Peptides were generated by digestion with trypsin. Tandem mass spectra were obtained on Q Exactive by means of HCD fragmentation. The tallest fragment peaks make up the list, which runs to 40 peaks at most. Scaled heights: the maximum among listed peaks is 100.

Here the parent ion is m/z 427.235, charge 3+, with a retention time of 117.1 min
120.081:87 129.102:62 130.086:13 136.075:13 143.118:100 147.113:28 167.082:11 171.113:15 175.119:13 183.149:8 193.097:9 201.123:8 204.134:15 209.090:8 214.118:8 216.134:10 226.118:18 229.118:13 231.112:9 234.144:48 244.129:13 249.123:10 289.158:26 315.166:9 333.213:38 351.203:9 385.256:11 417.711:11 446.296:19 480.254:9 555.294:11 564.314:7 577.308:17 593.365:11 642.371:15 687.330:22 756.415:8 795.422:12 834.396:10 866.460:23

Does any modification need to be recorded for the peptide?
The answer is no.

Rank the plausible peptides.
GIDKASDFLVSK - 99%

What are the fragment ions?
Imm-F (120.081) | y1-H2O (129.102) | y1-NH3 (130.086) | a2 (143.118) | y1 (147.113) | b2 (171.113) | ID-CO internal (201.123) | y2-H2O (216.134) | ID internal (229.118) | y2 (234.144) | DK internal (244.129) | DKA internal (315.166) | y3 (333.213) | y4 (446.296) | y10++ (555.294) | y5 (593.365) | b7 (687.330) | y7 (795.422) | b8 (834.396) | y8 (866.460)

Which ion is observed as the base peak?
The peak at m/z 143.118 is assigned to a2, which represents the first 2 residues (GI), charge 1+, minus CO.